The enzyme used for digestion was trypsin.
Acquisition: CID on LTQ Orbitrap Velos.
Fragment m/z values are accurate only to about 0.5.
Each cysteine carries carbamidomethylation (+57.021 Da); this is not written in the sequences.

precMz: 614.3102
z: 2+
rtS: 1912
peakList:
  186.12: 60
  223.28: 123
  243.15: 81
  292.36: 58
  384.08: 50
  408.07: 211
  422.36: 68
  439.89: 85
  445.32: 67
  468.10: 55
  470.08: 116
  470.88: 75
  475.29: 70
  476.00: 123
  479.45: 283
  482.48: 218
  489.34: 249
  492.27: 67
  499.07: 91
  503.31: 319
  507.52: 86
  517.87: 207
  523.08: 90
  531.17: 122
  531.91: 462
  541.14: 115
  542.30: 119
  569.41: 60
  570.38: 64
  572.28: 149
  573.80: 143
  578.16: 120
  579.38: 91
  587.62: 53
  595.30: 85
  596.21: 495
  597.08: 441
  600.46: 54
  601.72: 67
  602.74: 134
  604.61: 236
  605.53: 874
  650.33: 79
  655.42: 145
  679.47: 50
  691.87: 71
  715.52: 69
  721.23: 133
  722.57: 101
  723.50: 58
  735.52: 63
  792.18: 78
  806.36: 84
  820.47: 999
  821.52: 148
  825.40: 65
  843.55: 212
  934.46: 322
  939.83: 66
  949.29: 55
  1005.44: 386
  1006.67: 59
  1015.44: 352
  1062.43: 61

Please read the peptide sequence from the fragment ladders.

Since the precursor at m/z 614.3102 has charge 2+, its neutral mass is 1226.606 Da.

The y series goes from the C-terminus, and its starting value is water plus a proton (19.018):
y2 223.28: +204.26 = a mass that would fit F + G, or G + M(+15.99)
y4 408.07: +184.79 = a mass that would fit A + N, or G + K/Q
y6 578.16: +170.09 = a mass that would fit A + V, or G + L/I
y7 715.52: +137.36 = H
y8 843.55: +128.03 = K/Q
y10 1015.44: +171.89 = a mass that would fit A + T, or D + G
Gap between the last y ion and the whole peptide (MH+): 212.17 = a mass that would fit D + P, or L/I + V

Stepping through the b ions from the N-terminus, beginning from a proton (1.007):
b? 650.33: +649.32 = an unresolved gap
b? 721.23: +70.90 = A
b? 820.47: +99.24 = V
b? 934.46: +113.99 = N
b? 1005.44: +70.98 = A
b? 1062.43: +56.99 = G
Last b -> MH+ - H2O (whole peptide): 147.17 = F

Partial sequence: <212.17><171.89>(K/Q)HAVNAGF.

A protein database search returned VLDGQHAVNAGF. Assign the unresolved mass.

212.17: VL, 212.152 by calculation
171.89: DG, 172.048 by calculation
The whole peptide comes to 1226.604 Da, against 1226.606 measured.

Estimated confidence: 0.99
Assignments: 223.28 [y2], 408.07 [y4], 422.36 [y8++], 489.34 [y5-H2O], 503.31 [b10++], 531.91 [b11++], 578.16 [y6], 605.53 [precursor-H2O++], 650.33 [b6], 715.52 [y7], 721.23 [b7], 820.47 [b8], 821.52 [b8 isotope], 825.40 [y8-H2O], 843.55 [y8], 934.46 [b9], 1005.44 [b10], 1015.44 [y10], 1062.43 [b11]